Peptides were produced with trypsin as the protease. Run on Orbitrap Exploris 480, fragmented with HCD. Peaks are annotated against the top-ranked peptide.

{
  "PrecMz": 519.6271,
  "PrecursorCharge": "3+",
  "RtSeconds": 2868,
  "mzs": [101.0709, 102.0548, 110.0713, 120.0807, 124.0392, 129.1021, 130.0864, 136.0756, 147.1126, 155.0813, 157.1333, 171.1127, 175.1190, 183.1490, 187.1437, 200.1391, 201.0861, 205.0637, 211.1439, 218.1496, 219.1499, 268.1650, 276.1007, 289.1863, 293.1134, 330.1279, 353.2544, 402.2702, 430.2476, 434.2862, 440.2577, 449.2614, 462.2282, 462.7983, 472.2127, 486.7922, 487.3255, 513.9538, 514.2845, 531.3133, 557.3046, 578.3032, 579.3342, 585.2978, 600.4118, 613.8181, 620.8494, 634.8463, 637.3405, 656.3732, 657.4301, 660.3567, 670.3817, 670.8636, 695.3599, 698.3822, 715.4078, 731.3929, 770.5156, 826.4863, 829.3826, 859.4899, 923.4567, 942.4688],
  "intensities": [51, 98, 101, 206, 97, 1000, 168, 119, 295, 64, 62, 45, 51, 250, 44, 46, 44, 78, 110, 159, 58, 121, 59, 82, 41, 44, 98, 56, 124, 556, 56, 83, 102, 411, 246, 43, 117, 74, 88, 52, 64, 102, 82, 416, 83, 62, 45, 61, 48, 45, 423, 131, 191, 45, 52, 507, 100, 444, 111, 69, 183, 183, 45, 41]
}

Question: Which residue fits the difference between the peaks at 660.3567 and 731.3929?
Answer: Gap of 71.0362 observed, consistent with residue mass 71.0371 for alanine (A).

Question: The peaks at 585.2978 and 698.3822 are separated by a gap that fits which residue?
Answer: Gap 113.0844: leucine or isoleucine (L/I), residue mass 113.0841.

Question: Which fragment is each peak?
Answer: 147.1126 -> y1, 218.1496 -> y2, 289.1863 -> y3, 402.2702 -> y4, 531.3133 -> y5, 660.3567 -> y6, 731.3929 -> y7, 859.4899 -> y8, 430.2476 -> y8(2+), 486.7922 -> y9(2+), 472.2127 -> b4, 585.2978 -> b5, 698.3822 -> b6, 449.2614 -> b8(2+), 578.3032 -> b10(2+), 634.8463 -> b11(2+), 129.1021 -> y1-H2O, 130.0864 -> y1-NH3, 200.1391 -> y2-H2O, 514.2845 -> y5-NH3, 440.2577 -> b8-H2O(2+), 557.3046 -> a5, 513.9538 -> prec-NH3(3+), 330.1279 -> int. AEE, 102.0548 -> immonium E

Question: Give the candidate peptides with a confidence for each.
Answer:
1) RGEEILKAEEIAAK (very high, 99%)

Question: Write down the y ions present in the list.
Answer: y1, y2, y3, y4, y5, y6, y7, y8 and y9.

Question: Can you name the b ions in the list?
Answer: b4, b5, b6, b8, b10 and b11.

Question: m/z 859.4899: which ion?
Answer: m/z 859.4899 is assigned as y8, that is, the last 8 residues (KAEEIAAK), charge 1+.

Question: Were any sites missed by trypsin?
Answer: 2 left uncut: after R1 and K7.